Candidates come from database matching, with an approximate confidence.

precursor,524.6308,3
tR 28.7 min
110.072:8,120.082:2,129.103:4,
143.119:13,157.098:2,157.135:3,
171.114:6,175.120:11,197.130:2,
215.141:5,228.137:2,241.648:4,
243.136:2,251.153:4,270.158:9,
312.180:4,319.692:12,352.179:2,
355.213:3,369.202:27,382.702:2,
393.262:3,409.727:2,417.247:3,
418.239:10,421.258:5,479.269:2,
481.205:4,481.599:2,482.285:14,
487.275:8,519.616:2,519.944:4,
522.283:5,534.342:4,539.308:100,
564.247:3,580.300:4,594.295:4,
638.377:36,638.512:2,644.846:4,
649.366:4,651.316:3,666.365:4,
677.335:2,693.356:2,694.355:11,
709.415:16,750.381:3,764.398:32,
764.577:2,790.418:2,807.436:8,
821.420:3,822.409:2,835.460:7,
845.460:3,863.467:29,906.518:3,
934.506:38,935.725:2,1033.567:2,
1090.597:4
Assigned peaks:
| m/z | ion |
|---|---|
| 175.120 | y(1) |
| 312.180 | y(2) |
| 369.202 | y(3) |
| 482.285 | y(4) |
| 241.648 | y(4)(2+) |
| 539.308 | y(5) |
| 270.158 | y(5)(2+) |
| 638.377 | y(6) |
| 319.692 | y(6)(2+) |
| 709.415 | y(7) |
| 355.213 | y(7)(2+) |
| 644.846 | y(12)(2+) |
| 171.114 | b(2) |
| 421.258 | b(4) |
| 534.342 | b(5) |
| 649.366 | b(6) |
| 764.398 | b(7) |
| 382.702 | b(7)(2+) |
| 863.467 | b(8) |
| 934.506 | b(9) |
| 1033.567 | b(10) |
| 1090.597 | b(11) |
| 352.179 | y(3)-NH3 |
| 522.283 | y(5)-NH3 |
| 845.460 | b(8)-H2O |
| 143.119 | a(2) |
| 393.262 | a(4) |
| 129.103 | int. VG-CO |
| 157.098 | int. VG |
| 228.137 | int. AVG |
| 251.153 | int. LH |
| 481.205 | int. HLDD |
| 110.072 | Imm-H |
Top hit: GLLHLDDVAVGLGHR, 0.99
PTMs: none; Explained intensity: 79%; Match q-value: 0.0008; Order taken from the database: G1-L2

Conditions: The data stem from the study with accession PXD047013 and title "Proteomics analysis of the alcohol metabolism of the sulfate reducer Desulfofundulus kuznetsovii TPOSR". Species of origin: Desulfofundulus sp. TPOSR. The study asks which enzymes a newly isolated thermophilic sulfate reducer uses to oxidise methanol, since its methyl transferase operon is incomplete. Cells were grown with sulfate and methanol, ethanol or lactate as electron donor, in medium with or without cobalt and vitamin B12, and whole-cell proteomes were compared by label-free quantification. The sample: strain: TPOSR (DSM 110707); genome: GCF_011393055.1; material: cells; treatment: methanol (20 mM) as electron donor; time: mid-exponential phase. Digestion enzyme: trypsin. Note that the data were acquired on Orbitrap Exploris 480 with HCD fragmentation.